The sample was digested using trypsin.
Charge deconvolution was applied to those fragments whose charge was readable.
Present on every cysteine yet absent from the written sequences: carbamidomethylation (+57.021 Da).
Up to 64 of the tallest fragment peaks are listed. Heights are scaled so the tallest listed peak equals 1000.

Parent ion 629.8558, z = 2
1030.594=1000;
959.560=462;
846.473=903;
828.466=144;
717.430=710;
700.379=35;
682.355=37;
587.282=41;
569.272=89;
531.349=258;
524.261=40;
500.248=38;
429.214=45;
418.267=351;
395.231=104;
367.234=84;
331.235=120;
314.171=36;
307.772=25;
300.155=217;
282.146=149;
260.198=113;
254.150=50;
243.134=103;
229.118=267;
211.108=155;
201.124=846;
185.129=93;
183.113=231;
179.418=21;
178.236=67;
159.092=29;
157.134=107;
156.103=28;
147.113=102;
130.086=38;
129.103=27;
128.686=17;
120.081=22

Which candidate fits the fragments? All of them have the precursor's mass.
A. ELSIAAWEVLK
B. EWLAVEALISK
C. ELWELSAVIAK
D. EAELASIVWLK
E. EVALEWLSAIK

E, sequence EVALEWLSAIK. b and y ions that find a matching peak: 3 for A, 4 for B, 4 for C, 2 for D and 11 for E.

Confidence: 99%
Identified fragments: y9 (1030.594); y7 (846.473); a2 (201.124); y6 (717.430); y8 (959.560); y4 (418.267); b2 (229.118); y5 (531.349); b3 (300.155); b2-H2O (211.108); b3-H2O (282.146); y7-H2O (828.466); y3 (331.235); y2 (260.198); int(AL-CO) (157.134); b4-H2O (395.231); int(LE) (243.134); y1 (147.113); int(AL) (185.129); int(LEW) (429.214); int(ALEW) (500.248); y1-NH3 (130.086); int(ALE) (314.171); immonium W (159.092); y1-H2O (129.103)